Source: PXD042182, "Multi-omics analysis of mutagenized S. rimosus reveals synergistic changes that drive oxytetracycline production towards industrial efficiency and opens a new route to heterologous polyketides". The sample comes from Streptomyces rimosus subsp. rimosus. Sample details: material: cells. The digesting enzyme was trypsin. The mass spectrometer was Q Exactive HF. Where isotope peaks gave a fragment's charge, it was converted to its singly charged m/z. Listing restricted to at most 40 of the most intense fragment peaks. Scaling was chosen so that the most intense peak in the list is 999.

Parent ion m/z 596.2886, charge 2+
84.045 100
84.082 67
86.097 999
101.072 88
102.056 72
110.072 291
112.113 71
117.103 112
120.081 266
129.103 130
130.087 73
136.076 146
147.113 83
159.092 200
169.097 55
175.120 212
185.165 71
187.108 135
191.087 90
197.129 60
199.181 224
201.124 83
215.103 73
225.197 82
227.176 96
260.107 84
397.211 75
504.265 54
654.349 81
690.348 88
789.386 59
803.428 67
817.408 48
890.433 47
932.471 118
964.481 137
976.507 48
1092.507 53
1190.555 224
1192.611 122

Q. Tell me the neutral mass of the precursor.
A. With 1.00728 as the proton mass, (m/z − 1.00728) × 2 = 1190.563 Da.

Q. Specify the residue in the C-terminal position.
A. Lysine, K.

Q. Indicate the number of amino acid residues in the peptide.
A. It has 9 residues.

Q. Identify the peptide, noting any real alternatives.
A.
  VC(cam)ELWDELK	high, 99%

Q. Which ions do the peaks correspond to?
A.
147.113,y1
504.265,y4
690.348,y5
803.428,y6
932.471,y7
1092.507,y8
260.107,b2
129.103,y1-H2O
130.087,y1-NH3
84.045,immonium E-H2O
84.082,immonium K-NH3
86.097,immonium L/I
102.056,immonium E
159.092,immonium W

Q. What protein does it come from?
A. DNA ligase-like protein (SRIMR7_20330, A0ABY3Z3G5), residues 205 to 213.

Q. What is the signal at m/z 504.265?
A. m/z: 504.265 | Ion: y4 | Description: the last 4 residues (DELK), charge 1+

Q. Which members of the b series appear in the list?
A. b2.

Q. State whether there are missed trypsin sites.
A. Count: 0.